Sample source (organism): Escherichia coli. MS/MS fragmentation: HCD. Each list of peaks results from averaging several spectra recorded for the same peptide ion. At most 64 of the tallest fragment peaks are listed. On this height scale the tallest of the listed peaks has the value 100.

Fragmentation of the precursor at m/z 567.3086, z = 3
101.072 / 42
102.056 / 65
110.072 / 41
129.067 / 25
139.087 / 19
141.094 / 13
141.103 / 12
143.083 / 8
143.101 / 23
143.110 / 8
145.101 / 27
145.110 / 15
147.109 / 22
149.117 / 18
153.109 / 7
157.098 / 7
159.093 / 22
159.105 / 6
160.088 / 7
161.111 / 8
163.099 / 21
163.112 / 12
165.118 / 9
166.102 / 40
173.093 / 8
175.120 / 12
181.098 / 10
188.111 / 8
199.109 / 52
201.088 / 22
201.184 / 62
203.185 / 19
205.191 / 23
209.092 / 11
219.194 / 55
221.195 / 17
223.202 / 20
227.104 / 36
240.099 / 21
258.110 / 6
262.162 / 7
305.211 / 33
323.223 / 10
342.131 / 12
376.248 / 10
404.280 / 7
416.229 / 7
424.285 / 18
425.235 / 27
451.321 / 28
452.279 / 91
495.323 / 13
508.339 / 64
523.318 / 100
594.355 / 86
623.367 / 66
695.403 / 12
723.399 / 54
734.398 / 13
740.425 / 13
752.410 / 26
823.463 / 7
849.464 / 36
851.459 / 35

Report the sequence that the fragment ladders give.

For precursor m/z 567.3086 and charge 3+: neutral mass 1698.904 Da.

y series, read from the C-terminus, beginning at water plus a proton (19.018):
y1 451.321: +432.303 = K(+304.21)
y2 508.339: +57.018 = G
y3 623.367: +115.028 = a mass that would fit D
y4 752.410: +129.043 = E
y5 849.464: +97.054 = P
Gap from the last y ion to MH+: 850.45 = residues left unassigned

b series, read from the N-terminus, beginning at a proton (1.007):
b1 452.279: +451.272 = F with the terminal +304.21
b2 523.318: +71.039 = A
b3 594.355: +71.037 = A
b4 723.399: +129.044 = E
b5 851.459: +128.060 = Q

The steps fix (+304.21)-FAAEQPE[115.028 Da]GK(+304.21), where a mass stands for residues that they leave open.

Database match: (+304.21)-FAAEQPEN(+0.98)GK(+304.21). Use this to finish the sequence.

115.028: N(+0.98), 115.027 by calculation
Its calculated mass is 1698.904 Da, and the precursor gives 1698.904.

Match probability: 99%
Annotated peaks: 101.072: imm. Q; 102.056: imm. E; 143.083: int. AA; 173.093: int. AE-CO; 199.109: int. PE-CO; 201.088: int. AE; 209.092: int. PE-H2O; 227.104: int. PE; 240.099: int. EQ-H2O; 258.110: int. EQ; 305.211: cleaved tag; 342.131: int. PEN(+0.98); 416.229: y5-H2O++; 424.285: a1; 425.235: y5++; 451.321: y1; 452.279: b1; 495.323: a2; 508.339: y2; 523.318: b2; 594.355: b3; 623.367: y3; 695.403: a4; 723.399: b4; 734.398: y4-H2O; 752.410: y4; 823.463: a5; 849.464: y5; 851.459: b5